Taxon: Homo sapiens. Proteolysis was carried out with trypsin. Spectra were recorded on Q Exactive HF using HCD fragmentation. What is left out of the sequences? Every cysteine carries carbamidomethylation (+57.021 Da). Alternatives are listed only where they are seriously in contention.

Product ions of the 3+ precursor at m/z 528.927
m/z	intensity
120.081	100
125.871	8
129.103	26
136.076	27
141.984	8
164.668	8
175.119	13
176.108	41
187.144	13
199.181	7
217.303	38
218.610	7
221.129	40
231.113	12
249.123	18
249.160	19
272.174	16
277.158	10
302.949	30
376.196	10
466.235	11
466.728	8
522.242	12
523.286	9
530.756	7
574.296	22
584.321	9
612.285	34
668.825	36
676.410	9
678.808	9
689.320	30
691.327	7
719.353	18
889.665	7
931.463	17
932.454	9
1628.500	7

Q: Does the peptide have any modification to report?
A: No, nothing to report.

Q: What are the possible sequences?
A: FTLYENKDSTNPR (99%)

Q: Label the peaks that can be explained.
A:
mz,ion
120.081,imm. F
136.076,imm. Y
175.119,y1
221.129,a2
231.113,b2-H2O
249.123,b2
249.160,internal-LY-CO
272.174,y2
277.158,internal-LY
466.235,y8(2+)
522.242,y9-NH3(2+)
530.756,y9(2+)
574.296,y5
612.285,y10(2+)
668.825,y11(2+)
689.320,y6
719.353,y12(2+)
931.463,y8